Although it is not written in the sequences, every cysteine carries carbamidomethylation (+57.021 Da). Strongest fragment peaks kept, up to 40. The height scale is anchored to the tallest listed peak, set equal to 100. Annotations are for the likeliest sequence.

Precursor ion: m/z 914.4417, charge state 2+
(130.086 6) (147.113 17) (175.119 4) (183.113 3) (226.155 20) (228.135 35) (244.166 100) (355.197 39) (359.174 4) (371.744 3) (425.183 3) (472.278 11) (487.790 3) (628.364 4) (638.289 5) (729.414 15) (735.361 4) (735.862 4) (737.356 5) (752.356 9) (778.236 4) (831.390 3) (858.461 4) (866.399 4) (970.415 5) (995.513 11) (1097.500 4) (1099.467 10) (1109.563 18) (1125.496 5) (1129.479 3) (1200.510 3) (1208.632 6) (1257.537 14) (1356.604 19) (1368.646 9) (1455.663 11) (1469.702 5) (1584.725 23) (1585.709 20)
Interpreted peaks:
- y2, 244.166
- y3-H2O, 355.197
- b2, 228.135
- b14, 1584.725
- y2-H2O, 226.155
- b12, 1356.604
- y10, 1109.563
- y1, 147.113
- y7, 729.414
- b11, 1257.537
- y9, 995.513
- y4, 472.278
- b13, 1455.663
- b9, 1099.467
- y12, 1368.646
- y1-NH3, 130.086
- y11, 1208.632
- b8, 970.415
- y13, 1469.702
- y8, 858.461
- y13^2+ isotope, 735.862
- y6, 628.364
- b3, 359.174
- y13^2+, 735.361
- b10, 1200.510
Peptide matches:
1. INMTCVNHETGVVEPK, 99%
Chemical formula: C76H126N22O26S2; Intensity explained: 83%; Taxon: Cajanus cajan; Neutral mass: 1826.869 Da; Residues whose order the peaks leave open: I1-N2

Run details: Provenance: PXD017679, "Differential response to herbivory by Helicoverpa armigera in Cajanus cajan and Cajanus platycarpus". Sampled organism(s): Cajanus cajan. Experimental condition: material: leaf. The proteins underwent trypsin digestion. Source instrument: Q Exactive HF.